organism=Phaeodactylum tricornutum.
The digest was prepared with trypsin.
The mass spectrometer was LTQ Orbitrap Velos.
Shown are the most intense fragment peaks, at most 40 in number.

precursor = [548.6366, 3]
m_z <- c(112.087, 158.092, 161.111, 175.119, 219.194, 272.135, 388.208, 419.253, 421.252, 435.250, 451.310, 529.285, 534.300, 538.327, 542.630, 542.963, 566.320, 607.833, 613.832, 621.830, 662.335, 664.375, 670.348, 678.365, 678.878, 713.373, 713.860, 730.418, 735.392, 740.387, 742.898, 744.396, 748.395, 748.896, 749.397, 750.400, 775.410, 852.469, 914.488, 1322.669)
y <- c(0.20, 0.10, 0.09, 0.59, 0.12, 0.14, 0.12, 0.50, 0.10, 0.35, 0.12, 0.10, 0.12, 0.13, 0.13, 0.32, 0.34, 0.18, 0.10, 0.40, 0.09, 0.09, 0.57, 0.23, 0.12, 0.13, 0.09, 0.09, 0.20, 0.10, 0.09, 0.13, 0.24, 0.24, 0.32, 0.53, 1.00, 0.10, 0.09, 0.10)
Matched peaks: {"175.119": "y1", "678.365": "y5", "775.410": "y6", "388.208": "y6 2+", "419.253": "b1", "566.320": "b2", "435.250": "b4 2+", "621.830": "b7 2+", "735.392": "b9 2+", "158.092": "y1-NH3", "272.135": "y2-NH3", "914.488": "y7-NH3", "852.469": "b4-NH3", "538.327": "a2", "542.630": "precursor-H2O 3+", "542.963": "precursor-NH3 3+", "112.087": "immonium R-NH3"}
Proposed sequence: [iTRAQ8plex]-NFFRPEFLNR 99%
Mods: an iTRAQ 8-plex tag on the N-terminus | Formula: C70[13C]7H114N21[15N]O18 | Bonds covered: 6 of 9 | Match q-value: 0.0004 | Protein match: ATP-dependent clp protease ATP-binding subunit (clpC, A0A6B9XNB8) | Protein positions: 733-742